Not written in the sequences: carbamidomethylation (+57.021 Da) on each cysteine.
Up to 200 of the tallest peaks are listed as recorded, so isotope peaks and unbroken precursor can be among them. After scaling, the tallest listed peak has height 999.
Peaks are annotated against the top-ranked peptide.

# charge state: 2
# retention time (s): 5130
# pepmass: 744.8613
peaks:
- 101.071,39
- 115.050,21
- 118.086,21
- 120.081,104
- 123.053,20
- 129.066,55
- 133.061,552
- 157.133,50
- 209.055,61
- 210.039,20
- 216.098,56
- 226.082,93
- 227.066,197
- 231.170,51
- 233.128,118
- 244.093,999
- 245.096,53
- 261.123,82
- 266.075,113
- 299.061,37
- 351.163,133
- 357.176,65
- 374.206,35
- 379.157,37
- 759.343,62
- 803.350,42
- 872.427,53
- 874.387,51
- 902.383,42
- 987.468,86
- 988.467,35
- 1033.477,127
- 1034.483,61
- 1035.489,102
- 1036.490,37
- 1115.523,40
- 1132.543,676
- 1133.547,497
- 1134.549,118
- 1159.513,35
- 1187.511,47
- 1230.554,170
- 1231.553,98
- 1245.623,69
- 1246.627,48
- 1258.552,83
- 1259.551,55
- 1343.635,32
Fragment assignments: none
Peptide call: no reliable match
Measured neutral mass: 1487.708 Da

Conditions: Species sampled: Mus musculus. The study used heparin affinity proteomics to identify heparin-binding proteins in pancreas and plasma of normal mice and mice with caerulein-induced acute pancreatitis. This dataset covers the heparin-bound fraction of plasma from normal mice and mice with acute pancreatitis. Experimental condition: strain: CD1; material: plasma; extract: heparin-bound fraction; health: normal pancreas. Proteins were digested with trypsin. The spectra were recorded on Q Exactive.